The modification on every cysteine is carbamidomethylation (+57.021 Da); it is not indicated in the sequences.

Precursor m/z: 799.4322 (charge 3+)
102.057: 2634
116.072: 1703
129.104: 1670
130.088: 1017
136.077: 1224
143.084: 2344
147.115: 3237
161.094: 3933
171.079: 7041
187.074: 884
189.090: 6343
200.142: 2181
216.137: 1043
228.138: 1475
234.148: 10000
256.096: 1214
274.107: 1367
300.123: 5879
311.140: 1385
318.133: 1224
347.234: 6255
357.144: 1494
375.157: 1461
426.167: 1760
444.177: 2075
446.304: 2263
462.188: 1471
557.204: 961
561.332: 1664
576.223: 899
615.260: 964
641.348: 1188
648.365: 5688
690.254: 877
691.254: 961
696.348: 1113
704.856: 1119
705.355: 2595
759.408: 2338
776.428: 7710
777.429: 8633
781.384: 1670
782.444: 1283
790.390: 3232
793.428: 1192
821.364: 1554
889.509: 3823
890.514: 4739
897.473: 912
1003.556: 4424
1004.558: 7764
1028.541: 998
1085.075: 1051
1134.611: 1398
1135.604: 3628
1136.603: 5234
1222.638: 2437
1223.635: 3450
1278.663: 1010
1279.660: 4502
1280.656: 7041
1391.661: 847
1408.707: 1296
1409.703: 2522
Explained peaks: 102.057 is imm E, 136.077 is imm Y, 200.142 is a2, 228.138 is b2, 641.348 is y5, 793.428 is parent-H2O^3+, 897.473 is y15^2+, 1028.541 is y17^2+, 1085.075 is y18^2+, 1134.611 is y19^2+
Leading candidate: QVIYVAHNLYQAQQVHESLR, probability 0.70
Neutral mass: 2395.275 Da
Likely interfering peptide: STEGSMNIQSDVLSK, charge 2, m/z 798.39; its peaks: 147.115 is y1, 189.090 is b2, 234.148 is y2, 318.133 is b3, 347.234 is y3, 375.157 is b4, 446.304 is y4, 462.188 is b5, 561.332 is y5, 648.365 is y6, 776.428 is y7, 889.509 is y8, 1003.556 is y9, 1278.663 is y12

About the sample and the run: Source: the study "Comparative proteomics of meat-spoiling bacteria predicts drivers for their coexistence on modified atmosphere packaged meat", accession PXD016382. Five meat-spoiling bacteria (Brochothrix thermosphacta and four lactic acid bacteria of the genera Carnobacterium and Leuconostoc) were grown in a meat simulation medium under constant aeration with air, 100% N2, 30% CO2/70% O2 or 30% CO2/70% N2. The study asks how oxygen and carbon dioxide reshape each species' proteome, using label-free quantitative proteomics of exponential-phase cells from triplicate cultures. Recorded for this sample: material: bacterial cells; medium: meat simulation medium; time: exponential growth phase. Cleavage enzyme: trypsin. Spectra were recorded on Q Exactive HF-X using HCD fragmentation.